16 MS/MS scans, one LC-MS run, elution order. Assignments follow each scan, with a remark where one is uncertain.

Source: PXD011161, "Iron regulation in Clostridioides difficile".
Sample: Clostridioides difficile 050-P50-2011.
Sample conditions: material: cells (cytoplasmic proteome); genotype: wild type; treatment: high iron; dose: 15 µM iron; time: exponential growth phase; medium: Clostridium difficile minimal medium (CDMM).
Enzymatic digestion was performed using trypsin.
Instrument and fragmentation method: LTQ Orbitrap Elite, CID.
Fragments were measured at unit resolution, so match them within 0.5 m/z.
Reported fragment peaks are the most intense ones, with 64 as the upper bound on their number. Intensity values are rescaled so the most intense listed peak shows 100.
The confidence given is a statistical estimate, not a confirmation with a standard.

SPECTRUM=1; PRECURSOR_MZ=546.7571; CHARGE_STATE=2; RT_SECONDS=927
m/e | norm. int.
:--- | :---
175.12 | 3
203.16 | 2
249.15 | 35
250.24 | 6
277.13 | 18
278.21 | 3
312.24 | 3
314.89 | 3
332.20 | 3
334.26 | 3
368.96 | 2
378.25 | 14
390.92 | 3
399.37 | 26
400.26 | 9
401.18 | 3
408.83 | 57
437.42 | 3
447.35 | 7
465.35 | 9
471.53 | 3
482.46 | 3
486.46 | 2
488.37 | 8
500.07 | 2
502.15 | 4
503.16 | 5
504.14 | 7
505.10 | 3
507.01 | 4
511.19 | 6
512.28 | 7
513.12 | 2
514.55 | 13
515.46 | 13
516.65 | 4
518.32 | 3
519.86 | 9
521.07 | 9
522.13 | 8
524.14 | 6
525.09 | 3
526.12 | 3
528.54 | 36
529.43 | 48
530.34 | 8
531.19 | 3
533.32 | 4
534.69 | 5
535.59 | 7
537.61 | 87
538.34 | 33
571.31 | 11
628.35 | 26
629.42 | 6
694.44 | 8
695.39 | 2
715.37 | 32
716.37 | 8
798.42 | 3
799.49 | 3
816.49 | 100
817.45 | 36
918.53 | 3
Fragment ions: {"y(1)": 175.12, "a(2)": 249.15, "b(2)": 277.13, "y(2)": 312.24, "b(3)": 378.25, "y(3)": 399.37, "y(3) M+1": 400.26, "y(8)^2+": 408.83, "a(4)": 437.42, "b(4)-H2O": 447.35, "b(4)": 465.35, "y(4)": 514.55, "precursor-H2O^2+": 537.61, "y(5)": 571.31, "y(6)": 628.35, "y(6) M+1": 629.42, "b(7)": 694.44, "b(7) M+1": 695.39, "y(7)": 715.37, "y(7) M+1": 716.37, "y(8)-H2O": 798.42, "y(8)-NH3": 799.49, "y(8)": 816.49, "y(8) M+1": 817.45, "b(9)": 918.53}
Rank 1: YITSGGN(deam)SHR
Reliability: probable, 95%
Alternative assignments: none

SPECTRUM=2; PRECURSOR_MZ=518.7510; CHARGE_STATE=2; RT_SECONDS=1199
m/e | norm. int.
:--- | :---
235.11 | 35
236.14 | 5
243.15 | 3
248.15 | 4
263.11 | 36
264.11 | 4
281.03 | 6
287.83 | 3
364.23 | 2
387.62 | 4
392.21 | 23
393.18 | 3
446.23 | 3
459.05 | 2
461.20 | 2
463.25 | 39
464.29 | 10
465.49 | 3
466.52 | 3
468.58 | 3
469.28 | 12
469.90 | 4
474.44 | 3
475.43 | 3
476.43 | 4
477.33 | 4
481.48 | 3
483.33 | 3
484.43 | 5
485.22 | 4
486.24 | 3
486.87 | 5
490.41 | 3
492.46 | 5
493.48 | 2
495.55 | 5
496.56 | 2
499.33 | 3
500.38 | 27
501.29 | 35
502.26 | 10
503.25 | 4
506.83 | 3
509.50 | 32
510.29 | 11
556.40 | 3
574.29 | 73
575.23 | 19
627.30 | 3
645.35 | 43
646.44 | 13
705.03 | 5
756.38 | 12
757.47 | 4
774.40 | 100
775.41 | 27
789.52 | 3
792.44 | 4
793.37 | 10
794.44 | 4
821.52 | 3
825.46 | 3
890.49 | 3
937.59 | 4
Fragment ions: {"a(2)": 235.11, "y(2)": 248.15, "b(2)": 263.11, "a(3)": 364.23, "b(3)": 392.21, "b(3) M+1": 393.18, "b(4)": 463.25, "b(4) M+1": 464.29, "y(8)^2+": 469.28, "precursor-H2O^2+": 509.50, "y(5)-H2O": 556.40, "y(5)": 574.29, "y(5) M+1": 575.23, "y(6)-H2O": 627.30, "y(6)": 645.35, "y(6) M+1": 646.44, "y(7)-H2O": 756.38, "y(7)-H2O M+1": 757.47, "y(7)": 774.40, "y(7) M+1": 775.41, "b(8)": 890.49}
Rank 1: VYEAPNN(deam)TK
Reliability: possible, 60%
Alternative assignments: VYEAPN(deam)NTK, unlikely, 35%
The fragments leave the site open.

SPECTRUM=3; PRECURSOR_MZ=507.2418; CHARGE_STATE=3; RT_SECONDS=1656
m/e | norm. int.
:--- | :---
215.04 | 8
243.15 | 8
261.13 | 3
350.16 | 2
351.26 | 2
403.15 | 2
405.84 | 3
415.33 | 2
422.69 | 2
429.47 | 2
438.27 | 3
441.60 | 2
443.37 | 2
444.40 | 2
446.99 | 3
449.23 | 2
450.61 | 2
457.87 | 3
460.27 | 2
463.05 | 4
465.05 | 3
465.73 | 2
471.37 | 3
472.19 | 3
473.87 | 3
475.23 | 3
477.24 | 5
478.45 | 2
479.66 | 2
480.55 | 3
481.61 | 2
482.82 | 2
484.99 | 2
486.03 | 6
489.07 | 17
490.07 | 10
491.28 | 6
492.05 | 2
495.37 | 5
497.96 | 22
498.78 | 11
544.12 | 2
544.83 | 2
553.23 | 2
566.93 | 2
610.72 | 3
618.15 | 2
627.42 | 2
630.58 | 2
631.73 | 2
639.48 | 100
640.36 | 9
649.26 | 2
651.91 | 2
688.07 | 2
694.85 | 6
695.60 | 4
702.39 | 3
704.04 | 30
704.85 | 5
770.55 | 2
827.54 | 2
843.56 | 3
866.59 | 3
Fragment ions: {"a(2)": 215.04, "y(2)": 261.13, "b(4)": 415.33, "y(7)^2+": 438.27, "y(8)^2+": 489.07, "y(11)^2+": 639.48, "y(12)^2+": 704.04}
Rank 1: LEGN(deam)ETKEDLENK
Reliability: confident, 98%
Alternative assignments: none

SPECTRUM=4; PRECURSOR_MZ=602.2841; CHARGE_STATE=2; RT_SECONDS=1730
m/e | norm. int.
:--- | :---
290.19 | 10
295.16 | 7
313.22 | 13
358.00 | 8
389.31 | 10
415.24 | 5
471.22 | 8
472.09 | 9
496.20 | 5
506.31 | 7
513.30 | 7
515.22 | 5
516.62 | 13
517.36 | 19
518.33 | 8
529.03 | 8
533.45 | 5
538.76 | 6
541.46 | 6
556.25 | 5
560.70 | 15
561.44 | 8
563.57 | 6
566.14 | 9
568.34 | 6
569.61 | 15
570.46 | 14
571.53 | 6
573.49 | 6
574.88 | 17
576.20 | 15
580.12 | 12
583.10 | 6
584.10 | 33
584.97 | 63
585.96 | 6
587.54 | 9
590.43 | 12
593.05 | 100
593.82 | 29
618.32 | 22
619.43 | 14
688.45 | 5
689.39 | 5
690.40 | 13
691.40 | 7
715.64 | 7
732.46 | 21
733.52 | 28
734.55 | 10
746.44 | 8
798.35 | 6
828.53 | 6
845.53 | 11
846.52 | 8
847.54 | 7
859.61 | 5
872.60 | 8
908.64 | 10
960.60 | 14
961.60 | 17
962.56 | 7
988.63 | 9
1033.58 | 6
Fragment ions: {"y(2)": 290.19, "y(3)": 389.31, "b(5)": 471.22, "y(4)": 517.36, "y(4) M+1": 518.33, "b(6)-H2O": 568.34, "precursor-H2O^2+": 593.05, "y(5)": 618.32, "y(6)": 733.52, "y(6) M+1": 734.55, "b(8)-NH3": 798.35, "y(7)-H2O": 828.53, "y(8)": 961.60, "y(8) M+1": 962.56}
Rank 1: GNADLN(deam)TQVDR
Reliability: likely, 70%
Alternative assignments: GN(deam)ADLNTQVDR, unlikely, 20%; GNADLNTQ(deam)VDR, unlikely, 5%
The fragments leave the site open.

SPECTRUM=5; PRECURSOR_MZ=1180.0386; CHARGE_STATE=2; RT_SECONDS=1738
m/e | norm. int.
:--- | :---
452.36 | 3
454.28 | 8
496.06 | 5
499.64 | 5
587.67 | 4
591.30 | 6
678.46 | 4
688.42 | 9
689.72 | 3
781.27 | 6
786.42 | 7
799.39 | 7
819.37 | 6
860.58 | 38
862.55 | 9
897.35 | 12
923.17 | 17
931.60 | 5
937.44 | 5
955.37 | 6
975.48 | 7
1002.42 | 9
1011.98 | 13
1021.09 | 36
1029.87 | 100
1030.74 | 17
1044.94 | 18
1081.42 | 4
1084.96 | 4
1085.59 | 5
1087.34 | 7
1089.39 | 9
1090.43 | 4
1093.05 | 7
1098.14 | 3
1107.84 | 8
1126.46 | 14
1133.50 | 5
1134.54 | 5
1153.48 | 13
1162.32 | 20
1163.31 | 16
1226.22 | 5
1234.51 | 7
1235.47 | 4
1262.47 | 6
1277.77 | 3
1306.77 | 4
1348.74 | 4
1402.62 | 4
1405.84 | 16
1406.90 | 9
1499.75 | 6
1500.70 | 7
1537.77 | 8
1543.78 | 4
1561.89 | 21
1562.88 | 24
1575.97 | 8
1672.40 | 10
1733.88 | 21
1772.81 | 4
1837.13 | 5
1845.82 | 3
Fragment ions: {"y(5)": 587.67, "y(6)": 688.42, "y(7)-NH3": 786.42, "y(8)": 860.58, "y(19)^2+": 931.60, "b(10)-NH3": 937.44, "y(9)": 975.48, "y(21)^2+": 1029.87, "y(22)^2+": 1087.34, "y(10)": 1089.39, "y(10) M+1": 1090.43, "b(12)": 1126.46, "y(14)": 1405.84, "y(14) M+1": 1406.90, "b(16)": 1499.75, "b(16) M+1": 1500.70, "y(16)-H2O": 1543.78, "y(16)": 1561.89, "y(16) M+1": 1562.88, "y(18)": 1733.88, "b(19)": 1772.81, "a(20)": 1845.82}
Rank 1: EGDPVQGDGVTAGSNN(deam)GDTTPNKK
Reliability: confident, 98%
Alternative assignments: none

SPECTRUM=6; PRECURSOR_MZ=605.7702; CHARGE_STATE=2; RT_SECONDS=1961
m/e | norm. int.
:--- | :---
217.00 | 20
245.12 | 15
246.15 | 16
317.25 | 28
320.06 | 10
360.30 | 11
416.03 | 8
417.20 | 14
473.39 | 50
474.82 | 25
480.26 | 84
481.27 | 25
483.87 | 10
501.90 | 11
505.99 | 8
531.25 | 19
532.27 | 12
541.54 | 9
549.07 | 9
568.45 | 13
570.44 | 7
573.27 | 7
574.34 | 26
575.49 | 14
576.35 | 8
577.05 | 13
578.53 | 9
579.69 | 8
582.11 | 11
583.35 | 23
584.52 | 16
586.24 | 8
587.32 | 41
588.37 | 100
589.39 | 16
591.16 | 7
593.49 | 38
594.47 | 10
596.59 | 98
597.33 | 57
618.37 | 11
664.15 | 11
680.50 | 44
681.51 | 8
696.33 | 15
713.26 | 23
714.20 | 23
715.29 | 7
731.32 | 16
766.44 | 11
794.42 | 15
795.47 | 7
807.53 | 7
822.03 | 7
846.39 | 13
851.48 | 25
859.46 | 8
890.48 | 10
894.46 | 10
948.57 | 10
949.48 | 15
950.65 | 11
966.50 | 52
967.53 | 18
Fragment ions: {"b(2)": 245.12, "y(2)": 246.15, "y(3)": 317.25, "b(4)": 417.20, "y(4)": 480.26, "y(4) M+1": 481.27, "y(9)^2+": 483.87, "b(5)": 531.25, "y(5)": 593.49, "y(5) M+1": 594.47, "precursor-H2O^2+": 596.59, "b(6)": 618.37, "y(6)": 680.50, "y(6) M+1": 681.51, "b(7)-H2O": 713.26, "b(7)": 731.32, "y(7)": 794.42, "y(7) M+1": 795.47, "y(8)": 851.48, "b(8)": 894.46, "y(9)-NH3": 949.48, "y(9)-NH3 M+1": 950.65, "y(9)": 966.50, "y(9) M+1": 967.53}
Rank 1: DEN(deam)GNSIYAAR
Reliability: confident, 99%
Alternative assignments: none

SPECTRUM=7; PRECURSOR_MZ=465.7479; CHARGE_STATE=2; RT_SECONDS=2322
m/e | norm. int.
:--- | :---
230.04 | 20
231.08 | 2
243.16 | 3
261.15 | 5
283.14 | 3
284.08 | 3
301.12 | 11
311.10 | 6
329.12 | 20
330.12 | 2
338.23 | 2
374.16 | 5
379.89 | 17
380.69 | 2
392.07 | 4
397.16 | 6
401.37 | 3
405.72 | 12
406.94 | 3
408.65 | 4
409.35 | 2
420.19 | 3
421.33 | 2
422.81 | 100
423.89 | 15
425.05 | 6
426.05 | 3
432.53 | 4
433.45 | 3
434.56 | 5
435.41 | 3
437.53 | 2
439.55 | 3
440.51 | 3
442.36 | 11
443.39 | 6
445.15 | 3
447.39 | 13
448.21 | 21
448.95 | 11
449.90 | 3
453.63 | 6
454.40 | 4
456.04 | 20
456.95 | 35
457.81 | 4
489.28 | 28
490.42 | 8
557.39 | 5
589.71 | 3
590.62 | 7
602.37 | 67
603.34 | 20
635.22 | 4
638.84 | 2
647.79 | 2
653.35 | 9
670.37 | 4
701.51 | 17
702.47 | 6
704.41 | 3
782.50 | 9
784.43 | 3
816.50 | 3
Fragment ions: {"b(2)": 230.04, "y(2)-H2O": 243.16, "y(2)": 261.15, "a(3)": 301.12, "b(3)-H2O": 311.10, "b(3)": 329.12, "y(3)": 374.16, "b(4)": 442.36, "precursor-H2O^2+": 456.95, "y(4)": 489.28, "y(4) M+1": 490.42, "b(5)": 557.39, "y(5)": 602.37, "y(5) M+1": 603.34, "b(6)-NH3": 653.35, "b(6)": 670.37, "y(6)": 701.51, "y(6) M+1": 702.47, "b(7)": 784.43, "y(7)": 816.50}
Rank 1: NN(deam)VIDINK
Reliability: probable, 90%
Alternative assignments: N(deam)NVIDINK, unlikely, 5%
The fragments leave the site open.

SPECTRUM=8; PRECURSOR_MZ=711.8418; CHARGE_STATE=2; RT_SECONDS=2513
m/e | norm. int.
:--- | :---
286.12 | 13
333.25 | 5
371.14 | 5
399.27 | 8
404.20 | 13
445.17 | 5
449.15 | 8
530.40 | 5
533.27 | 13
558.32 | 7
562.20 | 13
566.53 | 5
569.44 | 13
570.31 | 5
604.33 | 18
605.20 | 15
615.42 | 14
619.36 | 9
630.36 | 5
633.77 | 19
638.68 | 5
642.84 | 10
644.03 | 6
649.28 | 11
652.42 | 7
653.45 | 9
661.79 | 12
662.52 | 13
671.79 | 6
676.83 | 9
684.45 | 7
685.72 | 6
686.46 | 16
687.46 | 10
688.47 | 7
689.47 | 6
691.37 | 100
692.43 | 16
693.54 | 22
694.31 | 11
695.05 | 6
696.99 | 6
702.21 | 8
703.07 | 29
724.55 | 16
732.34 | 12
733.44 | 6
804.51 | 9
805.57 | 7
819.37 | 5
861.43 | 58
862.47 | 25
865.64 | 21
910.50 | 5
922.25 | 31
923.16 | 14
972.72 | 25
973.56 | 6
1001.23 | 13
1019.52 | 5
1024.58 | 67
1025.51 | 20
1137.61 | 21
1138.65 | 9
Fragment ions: {"b(3)": 286.12, "y(3)": 333.25, "b(4)": 399.27, "y(4)": 404.20, "y(5)": 533.27, "b(5)": 562.20, "y(11)^2+": 569.44, "y(6)": 604.33, "b(6)": 619.36, "y(12)^2+": 633.77, "y(13)^2+": 662.52, "y(7)": 691.37, "y(7) M+1": 692.43, "precursor-H2O^2+": 703.07, "b(7)": 732.34, "b(7) M+1": 733.44, "y(8)": 804.51, "b(8)": 819.37, "y(9)": 861.43, "y(9) M+1": 862.47, "b(10)": 1019.52, "y(10)": 1024.58, "y(10) M+1": 1025.51, "y(11)": 1137.61, "y(11) M+1": 1138.65}
Rank 1: VGEIM(diox)GISAEAGEK
Reliability: probable, 90%
Alternative assignments: none

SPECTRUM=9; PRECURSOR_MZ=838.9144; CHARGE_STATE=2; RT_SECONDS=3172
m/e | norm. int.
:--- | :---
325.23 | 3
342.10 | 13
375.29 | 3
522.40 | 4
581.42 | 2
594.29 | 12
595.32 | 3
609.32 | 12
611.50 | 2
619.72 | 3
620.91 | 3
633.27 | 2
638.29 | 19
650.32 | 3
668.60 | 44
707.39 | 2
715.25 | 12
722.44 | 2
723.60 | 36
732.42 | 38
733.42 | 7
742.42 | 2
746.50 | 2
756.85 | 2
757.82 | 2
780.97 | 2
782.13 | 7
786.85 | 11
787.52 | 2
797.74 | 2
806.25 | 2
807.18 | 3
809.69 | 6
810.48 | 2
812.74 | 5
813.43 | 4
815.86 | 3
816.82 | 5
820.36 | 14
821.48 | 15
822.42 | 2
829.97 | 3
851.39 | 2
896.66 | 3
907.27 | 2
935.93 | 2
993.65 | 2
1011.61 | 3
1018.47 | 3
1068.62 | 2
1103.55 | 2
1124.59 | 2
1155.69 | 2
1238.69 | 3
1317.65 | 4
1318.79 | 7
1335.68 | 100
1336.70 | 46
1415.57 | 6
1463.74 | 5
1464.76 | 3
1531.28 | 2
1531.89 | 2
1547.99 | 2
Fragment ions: {"b(3)-NH3": 325.23, "b(3)": 342.10, "y(3)": 375.29, "y(4)": 522.40, "y(5)": 609.32, "b(7)-NH3": 650.32, "y(13)^2+": 668.60, "y(6)": 722.44, "y(14)-H2O^2+": 723.60, "y(14)^2+": 732.42, "y(15)^2+": 782.13, "precursor-H2O^2+": 829.97, "b(9)-NH3": 851.39, "y(8)": 896.66, "b(11)": 1068.62, "y(10)": 1124.59, "b(12)": 1155.69, "y(12)": 1238.69, "y(13)-H2O": 1317.65, "y(13)-NH3": 1318.79, "y(13)": 1335.68, "y(13) M+1": 1336.70, "b(14)": 1415.57, "y(14)": 1463.74, "y(14) M+1": 1464.76}
Rank 1: NVQPGGNNSSLSFLDK
Reliability: confident, 99%
Alternative assignments: none

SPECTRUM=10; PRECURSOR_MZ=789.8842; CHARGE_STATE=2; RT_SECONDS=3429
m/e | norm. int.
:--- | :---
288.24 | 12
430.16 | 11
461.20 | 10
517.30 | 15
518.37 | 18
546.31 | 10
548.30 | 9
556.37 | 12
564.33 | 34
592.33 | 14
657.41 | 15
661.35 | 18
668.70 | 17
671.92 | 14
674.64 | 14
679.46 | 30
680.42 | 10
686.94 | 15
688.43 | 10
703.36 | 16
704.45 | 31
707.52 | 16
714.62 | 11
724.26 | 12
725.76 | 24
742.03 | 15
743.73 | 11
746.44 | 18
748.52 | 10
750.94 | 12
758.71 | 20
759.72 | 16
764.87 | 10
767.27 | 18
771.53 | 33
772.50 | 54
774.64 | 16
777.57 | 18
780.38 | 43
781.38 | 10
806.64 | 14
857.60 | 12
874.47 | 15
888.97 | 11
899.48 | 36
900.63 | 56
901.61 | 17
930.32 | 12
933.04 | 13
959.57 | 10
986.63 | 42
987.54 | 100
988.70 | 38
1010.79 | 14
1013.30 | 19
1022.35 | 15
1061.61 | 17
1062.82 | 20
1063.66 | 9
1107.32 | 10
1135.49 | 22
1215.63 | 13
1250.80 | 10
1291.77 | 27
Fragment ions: {"y(2)": 288.24, "b(4)-H2O": 461.20, "y(4)": 518.37, "a(5)": 564.33, "b(5)": 592.33, "b(6)-H2O": 661.35, "b(6)": 679.46, "b(6) M+1": 680.42, "y(6)": 704.45, "b(8)-H2O": 857.60, "y(8)": 900.63, "y(8) M+1": 901.61, "y(9)": 987.54, "y(9) M+1": 988.70, "b(10)": 1061.61, "y(11)": 1215.63, "b(12)": 1291.77}
Rank 1: FTDDISPVSVN(deam)DIR
Reliability: possible, 60%
Alternative assignments: none of these, possible, 40%

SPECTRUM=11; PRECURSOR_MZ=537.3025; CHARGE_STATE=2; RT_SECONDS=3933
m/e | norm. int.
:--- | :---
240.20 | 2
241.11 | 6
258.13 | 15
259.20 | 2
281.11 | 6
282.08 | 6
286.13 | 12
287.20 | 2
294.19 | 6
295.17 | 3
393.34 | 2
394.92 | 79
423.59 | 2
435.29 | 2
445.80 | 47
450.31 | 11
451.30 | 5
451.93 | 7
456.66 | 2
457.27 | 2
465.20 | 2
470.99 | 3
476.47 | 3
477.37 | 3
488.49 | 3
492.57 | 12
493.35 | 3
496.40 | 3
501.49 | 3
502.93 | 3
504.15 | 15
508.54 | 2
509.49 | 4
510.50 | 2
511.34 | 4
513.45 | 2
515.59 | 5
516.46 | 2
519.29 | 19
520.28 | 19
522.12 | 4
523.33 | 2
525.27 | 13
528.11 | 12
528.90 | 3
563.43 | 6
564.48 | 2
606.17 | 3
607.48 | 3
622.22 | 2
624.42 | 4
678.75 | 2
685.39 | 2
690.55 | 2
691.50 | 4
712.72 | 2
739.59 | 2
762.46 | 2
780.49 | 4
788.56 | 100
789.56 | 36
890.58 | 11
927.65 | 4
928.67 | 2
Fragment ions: {"a(3)": 258.13, "b(3)": 286.13, "y(2)": 294.19, "y(3)": 393.34, "y(7)^2+": 394.92, "y(4)": 450.31, "b(5)": 511.34, "precursor-H2O^2+": 528.11, "y(5)": 563.43, "y(5) M+1": 564.48, "b(6)": 624.42, "y(6)": 691.50, "b(8)": 780.49, "y(7)": 788.56, "y(7) M+1": 789.56, "b(9)": 927.65, "b(9) M+1": 928.67}
Rank 1: N(deam)GLPQIGVFK
Reliability: confident, 98%
Alternative assignments: none

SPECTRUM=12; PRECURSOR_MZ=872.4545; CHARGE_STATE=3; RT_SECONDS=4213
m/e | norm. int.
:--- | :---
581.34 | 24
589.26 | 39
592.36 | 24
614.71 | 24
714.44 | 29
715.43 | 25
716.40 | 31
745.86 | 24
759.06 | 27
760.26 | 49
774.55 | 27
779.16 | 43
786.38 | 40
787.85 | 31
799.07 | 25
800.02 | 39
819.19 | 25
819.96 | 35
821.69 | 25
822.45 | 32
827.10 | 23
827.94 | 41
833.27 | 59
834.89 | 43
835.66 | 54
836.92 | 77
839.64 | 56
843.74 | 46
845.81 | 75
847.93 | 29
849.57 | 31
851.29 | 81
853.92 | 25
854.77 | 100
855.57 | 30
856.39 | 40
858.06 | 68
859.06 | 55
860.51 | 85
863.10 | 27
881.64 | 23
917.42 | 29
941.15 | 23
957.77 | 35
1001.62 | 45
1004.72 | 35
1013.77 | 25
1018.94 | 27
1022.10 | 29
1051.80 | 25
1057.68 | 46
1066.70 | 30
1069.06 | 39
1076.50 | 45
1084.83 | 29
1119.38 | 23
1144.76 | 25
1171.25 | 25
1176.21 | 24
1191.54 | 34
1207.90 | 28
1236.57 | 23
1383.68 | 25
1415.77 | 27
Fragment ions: {"y(6)": 589.26, "b(14)-H2O^2+": 827.10, "b(17)^2+": 1013.77, "y(18)^2+": 1018.94, "y(10)": 1057.68, "y(19)^2+": 1069.06, "b(21)^2+": 1191.54}
Rank 1: QSYVTTNYKEETLLNLQGALNSK as its M+1 isotope
Reliability: unlikely, 30%
Alternative assignments: none of these, likely, 70%

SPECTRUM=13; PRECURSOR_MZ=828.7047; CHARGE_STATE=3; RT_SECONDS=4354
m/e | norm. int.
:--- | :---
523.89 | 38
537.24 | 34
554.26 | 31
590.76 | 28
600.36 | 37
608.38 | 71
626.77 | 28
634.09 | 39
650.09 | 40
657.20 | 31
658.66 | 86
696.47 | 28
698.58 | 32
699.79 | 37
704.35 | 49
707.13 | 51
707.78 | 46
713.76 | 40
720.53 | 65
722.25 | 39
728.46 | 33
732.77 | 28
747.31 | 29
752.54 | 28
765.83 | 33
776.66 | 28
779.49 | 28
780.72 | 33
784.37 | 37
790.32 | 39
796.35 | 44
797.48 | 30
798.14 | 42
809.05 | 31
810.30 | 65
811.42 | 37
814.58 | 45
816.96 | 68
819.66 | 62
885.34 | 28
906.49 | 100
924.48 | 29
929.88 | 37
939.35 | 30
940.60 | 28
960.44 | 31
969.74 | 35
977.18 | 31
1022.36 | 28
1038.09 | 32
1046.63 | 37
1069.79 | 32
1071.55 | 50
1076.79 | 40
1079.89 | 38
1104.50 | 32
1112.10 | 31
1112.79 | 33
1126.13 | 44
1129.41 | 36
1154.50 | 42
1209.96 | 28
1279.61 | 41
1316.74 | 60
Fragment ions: {"y(5)": 537.24, "y(6)": 608.38, "b(14)^2+": 790.32, "y(9)": 906.49, "y(17)-H2O^2+": 924.48, "b(17)^2+": 939.35, "b(9)": 1046.63, "b(20)^2+": 1076.79, "b(21)^2+": 1112.10, "b(12)": 1316.74}
Rank 1: DLGMMAM(diox)TYGNVYVAQVAM(ox)GADK
Reliability: unlikely, 15%
Alternative assignments: DLGMM(diox)AMTYGNVYVAQVAM(ox)GADK, unlikely, 10%; DLGM(diox)MAMTYGNVYVAQVAM(ox)GADK, unlikely, 10%; none of these, likely, 65%
The fragments leave the site open.

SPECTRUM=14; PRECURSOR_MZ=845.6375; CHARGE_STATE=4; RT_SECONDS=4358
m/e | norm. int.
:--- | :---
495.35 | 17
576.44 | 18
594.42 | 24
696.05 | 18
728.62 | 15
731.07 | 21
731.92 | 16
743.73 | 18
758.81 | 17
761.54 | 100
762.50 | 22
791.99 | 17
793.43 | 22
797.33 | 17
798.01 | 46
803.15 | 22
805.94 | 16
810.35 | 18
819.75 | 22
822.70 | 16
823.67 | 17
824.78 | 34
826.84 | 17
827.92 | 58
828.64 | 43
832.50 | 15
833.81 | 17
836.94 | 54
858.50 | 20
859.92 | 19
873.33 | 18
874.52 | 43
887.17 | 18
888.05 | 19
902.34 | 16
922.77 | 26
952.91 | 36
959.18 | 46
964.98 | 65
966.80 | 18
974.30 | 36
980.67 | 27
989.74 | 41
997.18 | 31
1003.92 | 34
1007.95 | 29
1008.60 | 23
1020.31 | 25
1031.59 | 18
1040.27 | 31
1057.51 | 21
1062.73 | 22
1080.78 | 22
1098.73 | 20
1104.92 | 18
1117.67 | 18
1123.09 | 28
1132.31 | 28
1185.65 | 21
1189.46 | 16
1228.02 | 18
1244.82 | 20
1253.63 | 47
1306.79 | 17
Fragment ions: {"b(14)^2+": 731.07, "y(7)": 761.54, "y(7) M+1": 762.50, "b(16)^2+": 859.92, "y(8)": 874.52, "b(18)^2+": 974.30, "y(9)": 989.74, "y(10)": 1117.67}
Rank 1: SSISIEDDAEEGVKEEIDSNNQDIGDVVEDK as its M+1 isotope
Reliability: probable, 85%
Alternative assignments: none of these, unlikely, 15%

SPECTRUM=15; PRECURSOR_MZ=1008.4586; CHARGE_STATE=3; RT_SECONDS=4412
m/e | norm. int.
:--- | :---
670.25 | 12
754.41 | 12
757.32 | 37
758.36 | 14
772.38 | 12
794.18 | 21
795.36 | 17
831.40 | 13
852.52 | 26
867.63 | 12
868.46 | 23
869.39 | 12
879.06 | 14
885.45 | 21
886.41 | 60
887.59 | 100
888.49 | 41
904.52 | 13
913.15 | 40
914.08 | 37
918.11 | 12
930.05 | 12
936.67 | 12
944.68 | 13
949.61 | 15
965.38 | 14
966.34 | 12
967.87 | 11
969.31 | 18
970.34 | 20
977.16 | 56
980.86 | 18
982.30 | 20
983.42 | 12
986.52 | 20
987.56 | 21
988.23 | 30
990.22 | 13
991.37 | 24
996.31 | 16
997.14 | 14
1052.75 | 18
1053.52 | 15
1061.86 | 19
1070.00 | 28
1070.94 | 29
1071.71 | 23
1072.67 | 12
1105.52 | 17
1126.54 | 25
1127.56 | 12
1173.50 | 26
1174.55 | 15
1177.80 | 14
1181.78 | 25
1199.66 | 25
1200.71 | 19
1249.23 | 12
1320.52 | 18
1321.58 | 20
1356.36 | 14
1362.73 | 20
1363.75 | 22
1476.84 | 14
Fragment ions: {"y(6)": 670.25, "b(7)-H2O": 754.41, "y(7)": 757.32, "y(7) M+1": 758.36, "b(7)": 772.38, "y(15)^2+": 831.40, "b(15)^2+": 852.52, "b(8)-NH3 or y(8)-H2O": 868.46, "b(8)": 885.45, "y(8)": 886.41, "y(16)^2+": 913.15, "y(17)^2+": 977.16, "y(19)^2+ or b(19)^2+": 1070.00, "y(20)^2+": 1126.54, "y(11)": 1173.50, "y(11) M+1": 1174.55, "b(21)^2+": 1177.80, "b(11)": 1199.66, "b(11) M+1": 1200.71, "y(12)": 1320.52, "b(12)": 1362.73}
Rank 1: ISITNDQLDAQYNNLM(ox)SSIESAM(diox)GMTK
Reliability: unlikely, 20%
Alternative assignments: ISITNDQLDAQYNNLM(ox)SSIESAMGM(diox)TK, unlikely, 15%; none of these, likely, 65%
The fragments leave the site open.

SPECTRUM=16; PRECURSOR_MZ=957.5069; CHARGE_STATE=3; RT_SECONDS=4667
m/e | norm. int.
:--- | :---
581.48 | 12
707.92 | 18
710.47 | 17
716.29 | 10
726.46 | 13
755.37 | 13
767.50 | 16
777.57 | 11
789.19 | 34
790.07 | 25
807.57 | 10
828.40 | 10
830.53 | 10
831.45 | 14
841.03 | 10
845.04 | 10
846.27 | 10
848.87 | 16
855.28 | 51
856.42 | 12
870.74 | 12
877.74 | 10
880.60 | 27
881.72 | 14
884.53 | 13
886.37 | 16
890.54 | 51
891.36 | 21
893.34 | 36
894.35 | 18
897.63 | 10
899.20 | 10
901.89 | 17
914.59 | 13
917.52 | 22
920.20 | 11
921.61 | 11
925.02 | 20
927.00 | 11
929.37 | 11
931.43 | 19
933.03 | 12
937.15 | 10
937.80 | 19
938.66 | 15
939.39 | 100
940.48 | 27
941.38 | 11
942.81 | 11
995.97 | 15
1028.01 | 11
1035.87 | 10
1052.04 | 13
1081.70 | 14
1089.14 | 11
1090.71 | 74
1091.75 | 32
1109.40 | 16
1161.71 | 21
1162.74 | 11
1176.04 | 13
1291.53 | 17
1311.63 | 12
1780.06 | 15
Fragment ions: {"y(11)^2+": 581.48, "b(14)-H2O^2+": 707.92, "y(6)": 710.47, "y(7)": 767.50, "b(16)^2+": 855.28, "y(8)": 880.60, "y(8) M+1": 881.72, "b(9)-NH3": 884.53, "b(17)^2+": 890.54, "b(18)^2+": 939.39, "b(19)^2+": 995.97, "y(10)": 1090.71, "y(10) M+1": 1091.75, "b(22)^2+": 1109.40, "y(11)": 1161.71, "y(11) M+1": 1162.74, "b(17)": 1780.06}
Rank 1: GQAAIM(ox)QANLVAFTYLAPIIGGYISDR as its M+1 isotope
Reliability: probable, 90%
Alternative assignments: none